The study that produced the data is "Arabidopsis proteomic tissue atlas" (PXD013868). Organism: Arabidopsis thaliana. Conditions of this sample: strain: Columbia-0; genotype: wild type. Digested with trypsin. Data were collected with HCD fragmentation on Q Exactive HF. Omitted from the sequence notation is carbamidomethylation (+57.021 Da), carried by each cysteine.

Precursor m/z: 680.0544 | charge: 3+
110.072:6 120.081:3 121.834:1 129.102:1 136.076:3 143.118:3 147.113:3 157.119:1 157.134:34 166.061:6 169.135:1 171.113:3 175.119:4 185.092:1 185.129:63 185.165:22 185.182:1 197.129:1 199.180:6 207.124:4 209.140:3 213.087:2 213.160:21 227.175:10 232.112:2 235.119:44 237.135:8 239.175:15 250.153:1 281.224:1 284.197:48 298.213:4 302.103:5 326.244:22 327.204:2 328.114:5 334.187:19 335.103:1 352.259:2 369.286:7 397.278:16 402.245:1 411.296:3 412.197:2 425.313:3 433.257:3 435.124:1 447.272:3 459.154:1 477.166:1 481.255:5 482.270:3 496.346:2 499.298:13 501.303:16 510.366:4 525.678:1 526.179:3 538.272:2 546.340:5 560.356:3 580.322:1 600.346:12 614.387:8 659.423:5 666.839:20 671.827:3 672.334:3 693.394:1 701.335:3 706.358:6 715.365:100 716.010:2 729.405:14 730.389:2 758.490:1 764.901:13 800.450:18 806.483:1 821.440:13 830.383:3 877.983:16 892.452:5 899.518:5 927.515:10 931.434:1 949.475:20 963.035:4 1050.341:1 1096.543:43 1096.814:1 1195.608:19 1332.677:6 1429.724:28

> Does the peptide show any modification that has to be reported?
Modifications to report: none.

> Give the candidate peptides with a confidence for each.
LAVLLVPHVFGYETPNLR
Conf.: very high

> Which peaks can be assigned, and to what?
110.072 Imm-H, 120.081 Imm-F, 136.076 Imm-Y, 143.118 AV-CO internal, 157.134 a2, 169.135 VP-CO internal, 171.113 AV internal, 175.119 y1, 185.129 b2, 185.165 VL-CO internal, 197.129 VP internal, 199.180 LL-CO internal, 207.124 PH-CO internal, 209.140 HV-CO internal, 213.160 VL internal, 227.175 LL internal, 235.119 PH internal, 237.135 HV internal, 250.153 y4 2+, 284.197 b3, 326.244 VLL internal, 334.187 VPH internal, 369.286 a4, 397.278 b4, 402.245 y3, 425.313 VLLV internal, 433.257 VPHV internal, 447.272 LVPH internal, 481.255 PHVF internal, 482.270 y4-NH3, 499.298 y4, 510.366 b5, 600.346 y5, 666.839 y11 2+, 706.358 y12-H2O 2+, 715.365 y12 2+, 764.901 y13 2+, 821.440 y14 2+, 877.983 y15 2+, 892.452 y7, 927.515 y16 2+, 949.475 y8, 963.035 y17 2+, 1096.543 y9, 1195.608 y10, 1332.677 y11, 1429.724 y12

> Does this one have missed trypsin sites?
None present.

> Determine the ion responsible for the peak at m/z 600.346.
You are looking at y5 at m/z 600.346, which corresponds to the last 5 residues (TPNLR), charge 1+.